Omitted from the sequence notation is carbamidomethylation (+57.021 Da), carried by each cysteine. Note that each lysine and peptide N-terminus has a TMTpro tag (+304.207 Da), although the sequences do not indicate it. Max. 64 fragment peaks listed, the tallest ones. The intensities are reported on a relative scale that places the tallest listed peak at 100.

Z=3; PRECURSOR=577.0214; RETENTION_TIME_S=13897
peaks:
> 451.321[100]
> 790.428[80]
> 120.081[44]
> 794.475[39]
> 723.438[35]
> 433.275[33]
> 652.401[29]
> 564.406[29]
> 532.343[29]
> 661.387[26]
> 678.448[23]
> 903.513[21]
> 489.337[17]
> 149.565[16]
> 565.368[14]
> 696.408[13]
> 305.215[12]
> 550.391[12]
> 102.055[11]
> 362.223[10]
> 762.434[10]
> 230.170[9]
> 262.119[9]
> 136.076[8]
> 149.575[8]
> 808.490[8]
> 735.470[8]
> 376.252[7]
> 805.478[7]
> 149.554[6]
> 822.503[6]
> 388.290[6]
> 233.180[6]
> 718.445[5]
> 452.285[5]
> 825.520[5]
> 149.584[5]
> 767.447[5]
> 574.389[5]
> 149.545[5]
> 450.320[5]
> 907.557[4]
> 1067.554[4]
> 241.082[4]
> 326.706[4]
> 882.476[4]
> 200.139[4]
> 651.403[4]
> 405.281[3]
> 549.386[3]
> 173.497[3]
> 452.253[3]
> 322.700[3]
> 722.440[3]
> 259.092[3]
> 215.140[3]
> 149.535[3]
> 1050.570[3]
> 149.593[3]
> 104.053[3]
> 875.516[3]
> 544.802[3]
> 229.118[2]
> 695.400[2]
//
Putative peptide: AIYAALSGNLK - secure, 99%
Molecular formula: C67[13C]14H135N15[15N]4O21
Calculated monoisotopic mass: 1728.0431 Da
Error: -0.4 ppm
Matched intensity: 41%
Bonds covered: 10 of 10
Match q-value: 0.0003
Protein match: Nuclear pore complex protein Nup107 (Nup107, Q8BH74)
Position in protein: 427-437
Taxon: Mus musculus
Precursor neutral mass: 1728.042 Da
Order not shown by the fragments: none
Peak identities:
  136.076 Imm-Y
  305.215 whole tag
  376.252 b1
  451.321 y1
  489.337 b2
  564.406 y2
  652.401 b3
  678.448 y3
  718.445 y4-17
  723.438 b4
  735.470 y4
  794.475 b5
  805.478 y5-17
  822.503 y5
  907.557 b6
Probable second peptide in the scan: QVEEIFNLK (3+, m/z 576.68): b2 532.343, b3 661.387, b4 790.428, y4 825.520, b5 903.513

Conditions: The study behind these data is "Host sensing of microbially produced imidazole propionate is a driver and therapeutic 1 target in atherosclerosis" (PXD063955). Organism(s): Mus musculus. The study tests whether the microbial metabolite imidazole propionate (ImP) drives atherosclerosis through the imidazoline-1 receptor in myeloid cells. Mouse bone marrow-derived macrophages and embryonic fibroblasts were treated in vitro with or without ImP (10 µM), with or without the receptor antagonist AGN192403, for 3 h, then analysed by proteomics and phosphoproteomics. Digest: trypsin. Fragmentation was carried out by HCD, with Orbitrap Fusion as the instrument.